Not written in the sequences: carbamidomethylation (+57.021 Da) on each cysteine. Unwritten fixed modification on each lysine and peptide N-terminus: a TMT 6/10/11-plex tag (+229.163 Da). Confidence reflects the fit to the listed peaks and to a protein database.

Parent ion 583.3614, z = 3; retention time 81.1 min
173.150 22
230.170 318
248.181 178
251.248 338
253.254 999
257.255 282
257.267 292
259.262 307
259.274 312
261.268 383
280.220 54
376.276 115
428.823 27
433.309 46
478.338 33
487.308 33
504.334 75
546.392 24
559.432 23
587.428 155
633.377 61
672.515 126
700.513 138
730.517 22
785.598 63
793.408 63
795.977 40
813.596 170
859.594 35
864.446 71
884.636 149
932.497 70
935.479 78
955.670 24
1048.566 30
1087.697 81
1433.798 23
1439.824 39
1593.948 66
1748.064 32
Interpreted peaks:
230.170	cleaved tag
376.276	y1
478.338	b5^2
487.308	y2-NH3
504.334	y2
559.432	a1
587.428	b1
633.377	y3
672.515	a2
700.513	b2
785.598	a3
793.408	y4
813.596	b3
864.446	y5
884.636	b4
935.479	y6
955.670	b5
1048.566	y7
1748.064	p
Top candidate: KILAACEQK (90%)
Modifications: only the fixed ones | Elemental formula: C69[13C]12H141N16[15N]3O20S | Calculated monoisotopic mass: 1747.0635 Da | Share of listed intensity explained: 33% | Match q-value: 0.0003 | Protein: Coatomer subunit alpha (MGAL_10B085042, A0A8B6EAM9) | Measured neutral mass: 1747.062 Da | Order not shown by the fragments: none

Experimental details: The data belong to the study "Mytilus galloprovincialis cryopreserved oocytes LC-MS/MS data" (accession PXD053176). organism=Mytilus galloprovincialis. Sample conditions: material: oocytes; multiplexed conditions: seawater control, DMSO 1.5 M, ethylene glycol 1.5 M, each cryoprotectant with flash freezing or monitored slow freezing; fraction: 7. Proteins were proteolysed with trypsin. Measured on LTQ Orbitrap Elite.